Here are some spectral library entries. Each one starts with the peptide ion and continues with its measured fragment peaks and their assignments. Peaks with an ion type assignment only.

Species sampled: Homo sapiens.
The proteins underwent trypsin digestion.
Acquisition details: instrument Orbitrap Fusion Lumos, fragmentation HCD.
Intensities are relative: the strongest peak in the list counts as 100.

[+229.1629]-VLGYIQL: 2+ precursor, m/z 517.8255
132.102	4	y1
136.076	13	imm Y
230.170	9	tag ion
242.150	23	y2-18
243.134	14	y2-17
260.161	3	y2
301.244	4	a1
329.239	10	b1
442.323	7	b2
499.344	50	b3
634.413	33	a4
662.407	100	b4
747.497	7	a5
775.491	24	b5
903.542	4	b6
P(correct): 99%

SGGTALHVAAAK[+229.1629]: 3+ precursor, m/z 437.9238
110.071	47	imm H
117.066	21	a2
145.061	22	b2
202.082	7	b3
209.140	20	HV-28 internal
223.155	5	LH-28 internal
230.170	32	tag ion
237.134	15	HV internal
251.150	11	LH internal
303.653	4	b7-18^2+
322.188	16	ALH internal
350.219	5	LHV internal
356.156	4	b5-18
376.276	43	y1
413.262	7	y6^2+
421.256	5	ALHV internal
423.235	6	TALH internal
447.313	40	y2
469.240	4	b6-18
518.350	48	y3
589.387	100	y4
688.454	47	y5
825.511	15	y6
P(correct): 99%